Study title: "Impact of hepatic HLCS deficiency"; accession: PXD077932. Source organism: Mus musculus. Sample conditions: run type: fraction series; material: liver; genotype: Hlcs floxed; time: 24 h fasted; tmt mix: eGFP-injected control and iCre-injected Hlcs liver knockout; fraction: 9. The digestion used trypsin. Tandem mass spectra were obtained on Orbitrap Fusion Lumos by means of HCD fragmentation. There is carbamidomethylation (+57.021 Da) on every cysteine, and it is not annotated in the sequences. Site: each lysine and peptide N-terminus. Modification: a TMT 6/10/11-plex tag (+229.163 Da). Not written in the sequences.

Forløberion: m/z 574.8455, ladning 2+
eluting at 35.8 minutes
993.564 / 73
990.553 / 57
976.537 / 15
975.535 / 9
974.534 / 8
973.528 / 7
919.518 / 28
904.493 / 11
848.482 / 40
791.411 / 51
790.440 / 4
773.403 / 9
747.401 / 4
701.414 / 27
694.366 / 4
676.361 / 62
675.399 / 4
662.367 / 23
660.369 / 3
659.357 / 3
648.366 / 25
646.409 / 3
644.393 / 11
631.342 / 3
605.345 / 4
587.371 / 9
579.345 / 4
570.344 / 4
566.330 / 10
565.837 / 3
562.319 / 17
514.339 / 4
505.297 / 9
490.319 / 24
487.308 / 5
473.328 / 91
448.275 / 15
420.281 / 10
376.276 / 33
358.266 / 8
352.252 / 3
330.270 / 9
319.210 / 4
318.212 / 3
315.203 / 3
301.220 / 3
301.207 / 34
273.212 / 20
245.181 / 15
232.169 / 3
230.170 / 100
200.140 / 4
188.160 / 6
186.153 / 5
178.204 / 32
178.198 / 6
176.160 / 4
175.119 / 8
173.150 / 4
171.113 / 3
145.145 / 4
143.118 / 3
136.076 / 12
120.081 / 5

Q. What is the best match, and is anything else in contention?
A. {"AFGGNPK": "very high"}

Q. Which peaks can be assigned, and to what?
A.
immonium F: 120.081
cleaved tag: 230.170
a1: 273.212
b1: 301.207
y1-18: 358.266
y1: 376.276
a2: 420.281
b2: 448.275
y2: 473.328
b3: 505.297
b4: 562.319
precursor-18^2: 565.837
precursor-17^2: 566.330
y3-17: 570.344
y3: 587.371
y4: 644.393
a5: 648.366
b5: 676.361
y5: 701.414
y6: 848.482